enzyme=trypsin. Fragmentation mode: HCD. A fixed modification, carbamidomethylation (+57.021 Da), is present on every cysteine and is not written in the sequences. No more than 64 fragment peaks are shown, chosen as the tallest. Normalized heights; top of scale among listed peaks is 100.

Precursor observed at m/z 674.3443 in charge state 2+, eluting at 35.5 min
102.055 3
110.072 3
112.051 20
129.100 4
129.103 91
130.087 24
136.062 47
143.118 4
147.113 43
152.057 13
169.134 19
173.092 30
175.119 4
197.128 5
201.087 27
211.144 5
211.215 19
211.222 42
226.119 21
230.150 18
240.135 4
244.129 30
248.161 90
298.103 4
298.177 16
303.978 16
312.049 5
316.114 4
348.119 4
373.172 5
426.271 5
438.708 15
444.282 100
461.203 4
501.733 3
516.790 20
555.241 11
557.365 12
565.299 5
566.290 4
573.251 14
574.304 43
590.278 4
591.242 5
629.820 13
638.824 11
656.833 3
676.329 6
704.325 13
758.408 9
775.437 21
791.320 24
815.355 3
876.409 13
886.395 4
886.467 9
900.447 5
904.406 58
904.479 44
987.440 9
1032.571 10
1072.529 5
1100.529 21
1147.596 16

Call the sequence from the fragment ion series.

The neutral mass is 1346.674 Da for the 2+ precursor at m/z 674.3443.

y ions read from the C-terminal end; the starting point is water plus a proton (19.018):
y1 147.113: +128.095 = K
y2 248.161: +101.048 = T
y4 444.282: +196.121 = a gap, perhaps P + V
y5 557.365: +113.083 = L/I
y ion 775.437: +218.072 = a gap, perhaps A + M(+15.99), or M + S
y ion 904.479: +129.042 = E
y ion 1032.571: +128.092 = K
y ion 1147.596: +115.025 = D
Step from the final y ion to the whole peptide (MH+): 200.09 = a gap, perhaps A + E

b fragments, read from the N-terminus, starting with one proton (1.007):
b2 201.087: +200.080 = a gap, perhaps A + E
b3 316.114: +115.027 = D
b5 573.251: +257.137 = a gap, perhaps E + K, or R + T
b ion 791.320: +218.069 = a gap, perhaps A + M(+15.99), or M + S
b ion 904.406: +113.086 = L/I
b ion 1100.529: +196.123 = a gap, perhaps P + V
From the final b ion to the full peptide (MH+, water subtracted): 229.14 = a gap, perhaps K + T

Reading, N- to C-terminus: [gap 200.080]DKE[gap 218.069]L[gap 196.123]TK (unresolved stretches are given as masses). Leu and Ile weigh the same, so both are written L.

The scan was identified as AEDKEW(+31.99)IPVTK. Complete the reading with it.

200.080 Da is AE, whose residues add up to 200.080.
218.069 Da is W(+31.99), whose residues add up to 218.069.
196.123 Da is PV, whose residues add up to 196.121.
Peptide mass: 1346.672 Da (calculated).

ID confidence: probable
Ion assignments:
- immonium E, 102.055
- y1-H2O, 129.103
- y1-NH3, 130.087
- y1, 147.113
- PV-CO internal, 169.134
- a2, 173.092
- PV internal, 197.128
- b2, 201.087
- IP internal, 211.144
- y2-H2O, 230.150
- DK internal, 244.129
- y2, 248.161
- b3-H2O, 298.103
- PVT internal, 298.177
- b3, 316.114
- EW(+31.99) internal, 348.119
- EDK internal, 373.172
- y4-H2O, 426.271
- y4, 444.282
- EW(+31.99)I internal, 461.203
- y8++, 516.790
- b5-H2O, 555.241
- y5, 557.365
- y9-H2O++, 565.299
- b5, 573.251
- y9++, 574.304
- DKEW(+31.99) internal, 591.242
- y10-H2O++, 629.820
- y10++, 638.824
- y6-NH3, 758.408
- y6, 775.437
- b6, 791.320
- a7, 876.409
- b7-H2O, 886.395
- y7-H2O, 886.467
- b7, 904.406
- y7, 904.479
- y8, 1032.571
- a9, 1072.529
- b9, 1100.529
- y9, 1147.596